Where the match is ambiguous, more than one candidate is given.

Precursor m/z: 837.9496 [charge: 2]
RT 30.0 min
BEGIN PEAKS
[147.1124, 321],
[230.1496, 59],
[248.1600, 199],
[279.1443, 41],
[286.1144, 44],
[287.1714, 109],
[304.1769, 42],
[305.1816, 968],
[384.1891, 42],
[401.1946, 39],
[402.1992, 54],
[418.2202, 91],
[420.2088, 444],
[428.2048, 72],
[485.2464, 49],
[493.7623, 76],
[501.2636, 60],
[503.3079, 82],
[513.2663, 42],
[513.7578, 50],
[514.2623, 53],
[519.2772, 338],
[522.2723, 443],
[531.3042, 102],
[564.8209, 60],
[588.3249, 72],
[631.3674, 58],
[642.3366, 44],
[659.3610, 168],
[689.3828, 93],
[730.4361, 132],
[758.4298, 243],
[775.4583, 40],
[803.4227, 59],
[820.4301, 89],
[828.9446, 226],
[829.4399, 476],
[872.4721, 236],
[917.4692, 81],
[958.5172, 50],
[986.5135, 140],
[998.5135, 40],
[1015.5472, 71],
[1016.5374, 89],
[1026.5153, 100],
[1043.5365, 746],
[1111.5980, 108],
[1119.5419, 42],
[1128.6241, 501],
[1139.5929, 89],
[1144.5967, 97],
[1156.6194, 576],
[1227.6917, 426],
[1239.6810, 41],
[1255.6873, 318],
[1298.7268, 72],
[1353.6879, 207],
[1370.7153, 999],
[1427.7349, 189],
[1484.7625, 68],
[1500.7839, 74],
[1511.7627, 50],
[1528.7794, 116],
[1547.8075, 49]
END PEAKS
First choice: RFNIGAVNNGIVDGTK
P(correct): 0.99
PTMs: none
Molecular formula: C72H119N23O23
Theoretical neutral mass: 1673.8849 Da
Precursor mass error: -0.2 ppm
Bond coverage: 14 of 15
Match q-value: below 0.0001
Species: Flavobacterium johnsoniae
Precursor neutral mass: 1673.885 Da
Identified fragments:
- y1, 147.11
- y2, 248.16
- y3, 305.18
- y4, 420.21
- y5, 519.28
- y7, 689.38
- y8, 803.42
- y9, 917.47
- y10, 1016.54
- y12, 1144.60
- b2, 304.18
- b3, 418.22
- b4, 531.30
- b5, 588.32
- b6, 659.36
- b7, 758.43
- b8, 872.47
- b9, 986.51
- b9++, 493.76
- b10, 1043.54
- b10++, 522.27
- b11, 1156.62
- b12, 1255.69
- b13, 1370.72
- b14, 1427.73
- b15, 1528.78
- y2-H2O, 230.15
- y3-H2O, 287.17
- y4-H2O, 402.20
- y5-H2O, 501.26
- y15-H2O, 1500.78
- b3-NH3, 401.19
- b6-NH3, 642.34
- b9-NH3++, 485.25
- b10-NH3, 1026.52
- b10-H2O++, 513.27
- b10-NH3++, 513.76
- b11-NH3, 1139.59
- b13-NH3, 1353.69
- b15-NH3, 1511.76
- a4, 503.31
- a6, 631.37
- a7, 730.44
- a9, 958.52
- a10, 1015.55
- a11, 1128.62
- a12, 1227.69
- precursor-H2O++, 828.94
- precursor-NH3++, 829.44
- int. NNG, 286.11
- b10-NH3++ isotope, 514.26

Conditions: The sample derives from Flavobacterium johnsoniae UW101. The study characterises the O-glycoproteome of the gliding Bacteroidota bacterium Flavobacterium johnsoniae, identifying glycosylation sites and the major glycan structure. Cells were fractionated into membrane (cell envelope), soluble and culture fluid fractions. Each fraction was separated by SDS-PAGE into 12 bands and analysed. Conditions of this sample: strain: UW101; extract: SDS-PAGE gel bands, trypsin digest. Proteins were cut into peptides with trypsin. Data were collected on Orbitrap Fusion Lumos.